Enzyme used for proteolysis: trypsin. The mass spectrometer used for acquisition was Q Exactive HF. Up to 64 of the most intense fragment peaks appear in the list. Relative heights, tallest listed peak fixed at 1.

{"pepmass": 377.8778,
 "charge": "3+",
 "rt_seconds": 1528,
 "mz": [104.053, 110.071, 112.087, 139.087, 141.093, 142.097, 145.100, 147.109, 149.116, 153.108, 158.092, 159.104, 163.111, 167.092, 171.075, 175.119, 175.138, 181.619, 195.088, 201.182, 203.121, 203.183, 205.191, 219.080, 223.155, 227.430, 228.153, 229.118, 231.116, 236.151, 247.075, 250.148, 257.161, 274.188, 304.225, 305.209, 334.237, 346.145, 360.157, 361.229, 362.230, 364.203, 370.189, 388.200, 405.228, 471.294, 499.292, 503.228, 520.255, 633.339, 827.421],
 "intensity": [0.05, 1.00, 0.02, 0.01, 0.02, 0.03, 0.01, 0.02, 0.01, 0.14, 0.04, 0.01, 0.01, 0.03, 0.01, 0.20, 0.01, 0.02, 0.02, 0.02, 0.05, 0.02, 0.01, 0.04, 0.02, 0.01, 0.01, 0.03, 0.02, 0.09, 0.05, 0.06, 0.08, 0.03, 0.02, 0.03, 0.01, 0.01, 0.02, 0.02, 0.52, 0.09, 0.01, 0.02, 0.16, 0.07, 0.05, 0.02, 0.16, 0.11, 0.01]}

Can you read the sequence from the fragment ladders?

The precursor at m/z 377.8778, charge 3+, has a neutral mass of 1130.612 Da.

From the C-terminus, the y series, with water plus one proton (19.018) as its origin:
y1 175.119: +156.101 = R
y2 274.188: +99.069 = V
y3 405.228: +131.040 = M
y4 520.255: +115.027 = D
y5 633.339: +113.084 = L/I
Gap from the last y ion to MH+: 498.28 = a gap that could be G + H, after taking off the terminal +304.21

Here is the b series, read from the N-terminus and starting from a proton (1.007):
b1 362.230: +361.223 = G with the terminal +304.21
b2 499.292: +137.062 = H

This spectrum was matched to (itraq8)-GHLDMVR, which has a computed mass of 1130.617 Da. Note that the steps do not separate L from I.

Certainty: firm, 99%
Peak labels: 104.053 is M immonium | 110.071 is H immonium | 112.087 is R-NH3 immonium | 158.092 is y1-NH3 | 175.119 is y1 | 203.121 is y3^2+ | 219.080 is DM-CO internal | 229.118 is LD internal | 231.116 is MV internal | 247.075 is DM internal | 250.148 is b2^2+ | 257.161 is y2-NH3 | 274.188 is y2 | 334.237 is a1 | 346.145 is DMV internal | 360.157 is LDM internal | 362.230 is b1 | 364.203 is b4^2+ | 388.200 is y3-NH3 | 405.228 is y3 | 471.294 is a2 | 499.292 is b2 | 503.228 is y4-NH3 | 520.255 is y4 | 633.339 is y5